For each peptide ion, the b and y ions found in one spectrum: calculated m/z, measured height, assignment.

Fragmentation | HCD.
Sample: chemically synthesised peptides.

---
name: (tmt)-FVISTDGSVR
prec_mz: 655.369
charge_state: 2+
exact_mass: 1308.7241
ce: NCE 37
ms2:
  - MZ: 175.12
    rel_int: 33
    ann: "y_1"
  - MZ: 274.19
    rel_int: 3
    ann: "y_2"
  - MZ: 361.22
    rel_int: 1
    ann: "y_3"
  - MZ: 377.24
    rel_int: 37
    ann: "b_1"
  - MZ: 418.24
    rel_int: 100
    ann: "y_4"
  - MZ: 476.31
    rel_int: 37
    ann: "b_2"
  - MZ: 533.27
    rel_int: 4
    ann: "y_5"
  - MZ: 589.39
    rel_int: 27
    ann: "b_3"
  - MZ: 634.32
    rel_int: 4
    ann: "y_6"
  - MZ: 676.42
    rel_int: 15
    ann: "b_4"
  - MZ: 721.35
    rel_int: 19
    ann: "y_7"
  - MZ: 777.47
    rel_int: 5
    ann: "b_5"
  - MZ: 834.43
    rel_int: 23
    ann: "y_8"
  - MZ: 892.50
    rel_int: 38
    ann: "b_6"
  - MZ: 933.50
    rel_int: 29
    ann: "y_9"
  - MZ: 949.52
    rel_int: 13
    ann: "b_7"
  - MZ: 1036.55
    rel_int: 18
    ann: "b_8"
  - MZ: 1135.62
    rel_int: 9
    ann: "b_9"

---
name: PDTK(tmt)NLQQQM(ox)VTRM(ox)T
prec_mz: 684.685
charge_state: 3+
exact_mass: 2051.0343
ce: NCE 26
ms2:
  - MZ: 213.09
    rel_int: 20
    ann: "b_2"
  - MZ: 336.20
    rel_int: 20
    ann: "b_4 2+"
  - MZ: 393.22
    rel_int: 40
    ann: "b_5 2+"
  - MZ: 423.20
    rel_int: 40
    ann: "y_3"
  - MZ: 449.76
    rel_int: 100
    ann: "b_6 2+"
  - MZ: 513.79
    rel_int: 100
    ann: "b_7 2+"
  - MZ: 524.25
    rel_int: 40
    ann: "y_4"
  - MZ: 577.82
    rel_int: 60
    ann: "b_8 2+"
  - MZ: 623.32
    rel_int: 40
    ann: "y_5"
  - MZ: 641.85
    rel_int: 20
    ann: "b_9 2+"
  - MZ: 671.39
    rel_int: 20
    ann: "b_4"
  - MZ: 715.37
    rel_int: 40
    ann: "b_10 2+"
  - MZ: 764.90
    rel_int: 20
    ann: "b_11 2+"
  - MZ: 770.35
    rel_int: 20
    ann: "y_6"
  - MZ: 785.44
    rel_int: 40
    ann: "b_5"
  - MZ: 893.48
    rel_int: 40
    ann: "b_13 2+"
  - MZ: 898.41
    rel_int: 40
    ann: "y_7"
  - MZ: 920.48
    rel_int: 20
    ann: "y_13 2+"
  - MZ: 1026.47
    rel_int: 60
    ann: "y_8"
  - MZ: 1154.53
    rel_int: 40
    ann: "y_9"

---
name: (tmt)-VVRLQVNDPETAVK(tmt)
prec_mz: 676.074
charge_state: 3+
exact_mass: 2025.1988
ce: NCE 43
ms2:
  - MZ: 292.71
    rel_int: 13
    ann: "b_3 2+"
  - MZ: 329.24
    rel_int: 22
    ann: "b_1"
  - MZ: 349.25
    rel_int: 3
    ann: "b_4 2+"
  - MZ: 376.28
    rel_int: 63
    ann: "y_1"
  - MZ: 413.28
    rel_int: 10
    ann: "b_5 2+"
  - MZ: 428.31
    rel_int: 12
    ann: "b_2"
  - MZ: 437.27
    rel_int: 1
    ann: "y_6 2+"
  - MZ: 462.81
    rel_int: 2
    ann: "b_6 2+"
  - MZ: 475.34
    rel_int: 30
    ann: "y_2"
  - MZ: 519.83
    rel_int: 14
    ann: "b_7 2+"
  - MZ: 546.38
    rel_int: 22
    ann: "y_3"
  - MZ: 577.35
    rel_int: 100
    ann: "b_8 2+"
  - MZ: 584.41
    rel_int: 3
    ann: "b_3"
  - MZ: 625.87
    rel_int: 4
    ann: "b_9 2+"
  - MZ: 647.43
    rel_int: 24
    ann: "y_4"
  - MZ: 690.40
    rel_int: 9
    ann: "b_10 2+"
  - MZ: 697.49
    rel_int: 7
    ann: "b_4"
  - MZ: 740.92
    rel_int: 5
    ann: "b_11 2+"
  - MZ: 776.47
    rel_int: 8
    ann: "y_5"
  - MZ: 873.52
    rel_int: 29
    ann: "y_6"
  - MZ: 1038.66
    rel_int: 4
    ann: "b_7"
  - MZ: 1102.59
    rel_int: 2
    ann: "y_8"
  - MZ: 1153.69
    rel_int: 16
    ann: "b_8"

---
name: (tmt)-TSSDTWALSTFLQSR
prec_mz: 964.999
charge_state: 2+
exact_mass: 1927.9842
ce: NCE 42
ms2:
  - MZ: 175.12
    rel_int: 66
    ann: "y_1"
  - MZ: 262.15
    rel_int: 21
    ann: "y_2"
  - MZ: 331.22
    rel_int: 48
    ann: "b_1"
  - MZ: 390.21
    rel_int: 13
    ann: "y_3"
  - MZ: 418.25
    rel_int: 22
    ann: "b_2"
  - MZ: 503.29
    rel_int: 14
    ann: "y_4"
  - MZ: 505.28
    rel_int: 14
    ann: "b_3"
  - MZ: 620.31
    rel_int: 100
    ann: "b_4"
  - MZ: 650.36
    rel_int: 11
    ann: "y_5"
  - MZ: 721.36
    rel_int: 62
    ann: "b_5"
  - MZ: 751.41
    rel_int: 9
    ann: "y_6"
  - MZ: 838.44
    rel_int: 13
    ann: "y_7"
  - MZ: 907.44
    rel_int: 26
    ann: "b_6"
  - MZ: 951.53
    rel_int: 11
    ann: "y_8"
  - MZ: 978.47
    rel_int: 42
    ann: "b_7"
  - MZ: 1022.56
    rel_int: 12
    ann: "y_9"
  - MZ: 1091.56
    rel_int: 9
    ann: "b_8"
  - MZ: 1178.59
    rel_int: 3
    ann: "b_9"
  - MZ: 1208.64
    rel_int: 8
    ann: "y_10"
  - MZ: 1279.64
    rel_int: 2
    ann: "b_10"
  - MZ: 1309.69
    rel_int: 16
    ann: "y_11"
  - MZ: 1511.75
    rel_int: 2
    ann: "y_13"
  - MZ: 1598.78
    rel_int: 2
    ann: "y_14"

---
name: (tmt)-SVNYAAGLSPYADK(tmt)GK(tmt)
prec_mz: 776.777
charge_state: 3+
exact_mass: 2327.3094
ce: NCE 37
ms2:
  - MZ: 317.20
    rel_int: 50
    ann: "b_1"
  - MZ: 376.28
    rel_int: 18
    ann: "y_1"
  - MZ: 395.78
    rel_int: 100
    ann: "y_3 2+"
  - MZ: 416.27
    rel_int: 31
    ann: "b_2"
  - MZ: 433.30
    rel_int: 35
    ann: "y_2"
  - MZ: 453.29
    rel_int: 10
    ann: "y_4 2+"
  - MZ: 488.81
    rel_int: 17
    ann: "y_5 2+"
  - MZ: 530.31
    rel_int: 64
    ann: "b_3"
  - MZ: 570.34
    rel_int: 5
    ann: "y_6 2+"
  - MZ: 618.87
    rel_int: 79
    ann: "y_7 2+"
  - MZ: 662.39
    rel_int: 39
    ann: "y_8 2+"
  - MZ: 693.38
    rel_int: 61
    ann: "b_4"
  - MZ: 718.93
    rel_int: 7
    ann: "y_9 2+"
  - MZ: 747.44
    rel_int: 25
    ann: "y_10 2+"
  - MZ: 764.41
    rel_int: 61
    ann: "b_5"
  - MZ: 782.96
    rel_int: 20
    ann: "y_11 2+"
  - MZ: 790.56
    rel_int: 31
    ann: "y_3"
  - MZ: 818.48
    rel_int: 19
    ann: "y_12 2+"
  - MZ: 835.45
    rel_int: 39
    ann: "b_6"
  - MZ: 892.47
    rel_int: 73
    ann: "b_7"
  - MZ: 900.01
    rel_int: 9
    ann: "y_13 2+"
  - MZ: 905.58
    rel_int: 18
    ann: "y_4"
  - MZ: 948.52
    rel_int: 8
    ann: "b_14 2+"
  - MZ: 957.03
    rel_int: 10
    ann: "y_14 2+"
  - MZ: 976.62
    rel_int: 19
    ann: "y_5"
  - MZ: 977.03
    rel_int: 2
    ann: "b_15 2+"
  - MZ: 1005.56
    rel_int: 30
    ann: "b_8"
  - MZ: 1006.56
    rel_int: 15
    ann: "y_15 2+"
  - MZ: 1092.59
    rel_int: 30
    ann: "b_9"
  - MZ: 1139.68
    rel_int: 10
    ann: "y_6"
  - MZ: 1236.74
    rel_int: 43
    ann: "y_7"
  - MZ: 1323.77
    rel_int: 19
    ann: "y_8"
  - MZ: 1352.70
    rel_int: 3
    ann: "b_11"
  - MZ: 1423.74
    rel_int: 1
    ann: "b_12"
  - MZ: 1436.85
    rel_int: 3
    ann: "y_9"
  - MZ: 1493.87
    rel_int: 8
    ann: "y_10"
  - MZ: 1538.77
    rel_int: 9
    ann: "b_13"
  - MZ: 1564.91
    rel_int: 5
    ann: "y_11"
  - MZ: 1635.95
    rel_int: 4
    ann: "y_12"

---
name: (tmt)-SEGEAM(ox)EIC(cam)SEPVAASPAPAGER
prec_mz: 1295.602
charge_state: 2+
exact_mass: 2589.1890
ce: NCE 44
ms2:
  - MZ: 175.12
    rel_int: 50
    ann: "y_1"
  - MZ: 317.20
    rel_int: 45
    ann: "b_1"
  - MZ: 361.18
    rel_int: 6
    ann: "y_3"
  - MZ: 446.24
    rel_int: 41
    ann: "b_2"
  - MZ: 503.27
    rel_int: 32
    ann: "b_3"
  - MZ: 529.27
    rel_int: 33
    ann: "y_5"
  - MZ: 600.31
    rel_int: 8
    ann: "y_6"
  - MZ: 632.31
    rel_int: 100
    ann: "b_4"
  - MZ: 697.36
    rel_int: 48
    ann: "y_7"
  - MZ: 703.35
    rel_int: 74
    ann: "b_5"
  - MZ: 784.39
    rel_int: 27
    ann: "y_8"
  - MZ: 855.43
    rel_int: 16
    ann: "y_9"
  - MZ: 926.47
    rel_int: 18
    ann: "y_10"
  - MZ: 979.42
    rel_int: 8
    ann: "b_7"
  - MZ: 1122.59
    rel_int: 70
    ann: "y_12"
  - MZ: 1251.63
    rel_int: 9
    ann: "y_13"
  - MZ: 1338.66
    rel_int: 14
    ann: "y_14"
  - MZ: 1498.70
    rel_int: 7
    ann: "y_15"
  - MZ: 1611.78
    rel_int: 7
    ann: "y_16"

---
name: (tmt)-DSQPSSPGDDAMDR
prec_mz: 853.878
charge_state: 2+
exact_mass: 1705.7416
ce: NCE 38
ms2:
  - MZ: 175.12
    rel_int: 80
    ann: "y_1"
  - MZ: 290.15
    rel_int: 5
    ann: "y_2"
  - MZ: 345.20
    rel_int: 53
    ann: "b_1"
  - MZ: 421.19
    rel_int: 4
    ann: "y_3"
  - MZ: 432.23
    rel_int: 40
    ann: "b_2"
  - MZ: 492.22
    rel_int: 100
    ann: "y_4"
  - MZ: 560.29
    rel_int: 92
    ann: "b_3"
  - MZ: 607.25
    rel_int: 63
    ann: "y_5"
  - MZ: 657.34
    rel_int: 5
    ann: "b_4"
  - MZ: 744.37
    rel_int: 16
    ann: "b_5"
  - MZ: 779.30
    rel_int: 2
    ann: "y_7"
  - MZ: 831.40
    rel_int: 35
    ann: "b_6"
  - MZ: 876.35
    rel_int: 27
    ann: "y_8"
  - MZ: 963.38
    rel_int: 8
    ann: "y_9"
  - MZ: 1050.42
    rel_int: 7
    ann: "y_10"
  - MZ: 1100.51
    rel_int: 12
    ann: "b_9"
  - MZ: 1147.47
    rel_int: 55
    ann: "y_11"
  - MZ: 1215.53
    rel_int: 15
    ann: "b_10"
  - MZ: 1275.53
    rel_int: 2
    ann: "y_12"
  - MZ: 1362.56
    rel_int: 16
    ann: "y_13"
  - MZ: 1532.64
    rel_int: 7
    ann: "b_13"

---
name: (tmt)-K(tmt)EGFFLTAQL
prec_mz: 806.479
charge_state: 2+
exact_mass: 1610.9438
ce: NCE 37
ms2:
  - MZ: 132.10
    rel_int: 3
    ann: "y_1"
  - MZ: 260.16
    rel_int: 6
    ann: "y_2"
  - MZ: 331.20
    rel_int: 1
    ann: "y_3"
  - MZ: 534.32
    rel_int: 100
    ann: "b_5 2+"
  - MZ: 587.43
    rel_int: 9
    ann: "b_1"
  - MZ: 590.86
    rel_int: 69
    ann: "b_6 2+"
  - MZ: 641.38
    rel_int: 48
    ann: "b_7 2+"
  - MZ: 676.90
    rel_int: 15
    ann: "b_8 2+"
  - MZ: 716.47
    rel_int: 6
    ann: "b_2"
  - MZ: 740.93
    rel_int: 7
    ann: "b_9 2+"
  - MZ: 773.49
    rel_int: 5
    ann: "b_3"
  - MZ: 920.56
    rel_int: 13
    ann: "b_4"
  - MZ: 1067.63
    rel_int: 14
    ann: "b_5"
  - MZ: 1180.71
    rel_int: 7
    ann: "b_6"
  - MZ: 1281.76
    rel_int: 4
    ann: "b_7"
  - MZ: 1352.80
    rel_int: 2
    ann: "b_8"

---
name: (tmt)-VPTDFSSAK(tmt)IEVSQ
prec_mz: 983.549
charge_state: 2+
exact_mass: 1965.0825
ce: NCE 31
ms2:
  - MZ: 147.08
    rel_int: 3
    ann: "y_1"
  - MZ: 234.11
    rel_int: 3
    ann: "y_2"
  - MZ: 329.24
    rel_int: 100
    ann: "b_1"
  - MZ: 333.18
    rel_int: 1
    ann: "y_3"
  - MZ: 426.29
    rel_int: 1
    ann: "b_2"
  - MZ: 527.34
    rel_int: 2
    ann: "b_3"
  - MZ: 642.37
    rel_int: 24
    ann: "b_4"
  - MZ: 696.40
    rel_int: 13
    ann: "b_9 2+"
  - MZ: 752.94
    rel_int: 11
    ann: "b_10 2+"
  - MZ: 789.43
    rel_int: 4
    ann: "b_5"
  - MZ: 817.46
    rel_int: 34
    ann: "b_11 2+"
  - MZ: 819.43
    rel_int: 11
    ann: "y_13 2+"
  - MZ: 867.00
    rel_int: 30
    ann: "b_12 2+"
  - MZ: 876.47
    rel_int: 2
    ann: "b_6"
  - MZ: 910.51
    rel_int: 21
    ann: "b_13 2+"
  - MZ: 932.56
    rel_int: 6
    ann: "y_6"
  - MZ: 963.50
    rel_int: 1
    ann: "b_7"
  - MZ: 1003.60
    rel_int: 3
    ann: "y_7"
  - MZ: 1034.54
    rel_int: 2
    ann: "b_8"
  - MZ: 1090.63
    rel_int: 4
    ann: "y_8"
  - MZ: 1177.66
    rel_int: 7
    ann: "y_9"
  - MZ: 1324.73
    rel_int: 12
    ann: "y_10"
  - MZ: 1391.79
    rel_int: 1
    ann: "b_9"
  - MZ: 1439.76
    rel_int: 2
    ann: "y_11"
  - MZ: 1637.86
    rel_int: 31
    ann: "y_13"

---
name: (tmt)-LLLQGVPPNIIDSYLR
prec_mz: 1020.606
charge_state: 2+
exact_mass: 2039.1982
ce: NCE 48
ms2:
  - MZ: 175.12
    rel_int: 35
    ann: "y_1"
  - MZ: 288.20
    rel_int: 5
    ann: "y_2"
  - MZ: 343.25
    rel_int: 100
    ann: "b_1"
  - MZ: 451.27
    rel_int: 4
    ann: "y_3"
  - MZ: 456.34
    rel_int: 64
    ann: "b_2"
  - MZ: 538.30
    rel_int: 43
    ann: "y_4"
  - MZ: 569.42
    rel_int: 23
    ann: "b_3"
  - MZ: 653.33
    rel_int: 3
    ann: "y_5"
  - MZ: 697.48
    rel_int: 17
    ann: "b_4"
  - MZ: 754.50
    rel_int: 19
    ann: "b_5"
  - MZ: 766.41
    rel_int: 1
    ann: "y_6"
  - MZ: 853.57
    rel_int: 4
    ann: "b_6"
  - MZ: 879.49
    rel_int: 1
    ann: "y_7"
  - MZ: 1090.59
    rel_int: 2
    ann: "y_9"
  - MZ: 1187.64
    rel_int: 5
    ann: "y_10"

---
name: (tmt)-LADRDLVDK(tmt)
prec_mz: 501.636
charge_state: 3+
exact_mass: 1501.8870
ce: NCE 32
ms2:
  - MZ: 343.21
    rel_int: 37
    ann: "b_4 2+"
  - MZ: 343.25
    rel_int: 11
    ann: "b_1"
  - MZ: 376.28
    rel_int: 84
    ann: "y_1"
  - MZ: 400.73
    rel_int: 68
    ann: "b_5 2+"
  - MZ: 414.29
    rel_int: 5
    ann: "b_2"
  - MZ: 457.27
    rel_int: 11
    ann: "b_6 2+"
  - MZ: 487.80
    rel_int: 74
    ann: "y_6 2+"
  - MZ: 491.30
    rel_int: 84
    ann: "y_2"
  - MZ: 506.80
    rel_int: 11
    ann: "b_7 2+"
  - MZ: 529.32
    rel_int: 63
    ann: "b_3"
  - MZ: 564.32
    rel_int: 100
    ann: "b_8 2+"
  - MZ: 580.83
    rel_int: 16
    ann: "y_8 2+"
  - MZ: 590.37
    rel_int: 47
    ann: "y_3"
  - MZ: 703.46
    rel_int: 32
    ann: "y_4"
  - MZ: 818.48
    rel_int: 16
    ann: "y_5"

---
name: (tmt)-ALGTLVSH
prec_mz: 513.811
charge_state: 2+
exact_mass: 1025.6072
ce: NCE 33
ms2:
  - MZ: 156.08
    rel_int: 100
    ann: "y_1"
  - MZ: 243.11
    rel_int: 83
    ann: "y_2"
  - MZ: 301.21
    rel_int: 13
    ann: "b_1"
  - MZ: 342.18
    rel_int: 10
    ann: "y_3"
  - MZ: 414.29
    rel_int: 9
    ann: "b_2"
  - MZ: 455.26
    rel_int: 7
    ann: "y_4"
  - MZ: 572.36
    rel_int: 49
    ann: "b_4"
  - MZ: 685.44
    rel_int: 74
    ann: "b_5"
  - MZ: 784.51
    rel_int: 64
    ann: "b_6"
  - MZ: 871.55
    rel_int: 44
    ann: "b_7"

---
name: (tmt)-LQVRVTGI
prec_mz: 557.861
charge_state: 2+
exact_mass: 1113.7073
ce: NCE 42
ms2:
  - MZ: 132.10
    rel_int: 16
    ann: "y_1"
  - MZ: 189.12
    rel_int: 26
    ann: "y_2"
  - MZ: 290.17
    rel_int: 11
    ann: "y_3"
  - MZ: 343.25
    rel_int: 39
    ann: "b_1"
  - MZ: 363.74
    rel_int: 53
    ann: "b_4 2+"
  - MZ: 463.80
    rel_int: 5
    ann: "b_6 2+"
  - MZ: 471.31
    rel_int: 100
    ann: "b_2"
  - MZ: 492.31
    rel_int: 13
    ann: "b_7 2+"
  - MZ: 545.34
    rel_int: 11
    ann: "y_5"
  - MZ: 570.38
    rel_int: 37
    ann: "b_3"
  - MZ: 644.41
    rel_int: 11
    ann: "y_6"
  - MZ: 772.47
    rel_int: 34
    ann: "y_7"

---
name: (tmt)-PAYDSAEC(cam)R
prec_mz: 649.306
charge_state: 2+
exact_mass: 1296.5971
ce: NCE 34
ms2:
  - MZ: 175.12
    rel_int: 26
    ann: "y_1"
  - MZ: 335.15
    rel_int: 100
    ann: "y_2"
  - MZ: 398.26
    rel_int: 17
    ann: "b_2"
  - MZ: 464.19
    rel_int: 2
    ann: "y_3"
  - MZ: 535.23
    rel_int: 4
    ann: "y_4"
  - MZ: 561.32
    rel_int: 10
    ann: "b_3"
  - MZ: 622.26
    rel_int: 92
    ann: "y_5"
  - MZ: 676.35
    rel_int: 75
    ann: "b_4"
  - MZ: 737.29
    rel_int: 7
    ann: "y_6"
  - MZ: 763.38
    rel_int: 10
    ann: "b_5"
  - MZ: 834.42
    rel_int: 17
    ann: "b_6"
  - MZ: 900.35
    rel_int: 7
    ann: "y_7"
  - MZ: 963.46
    rel_int: 43
    ann: "b_7"
  - MZ: 971.39
    rel_int: 6
    ann: "y_8"
  - MZ: 1123.49
    rel_int: 8
    ann: "b_8"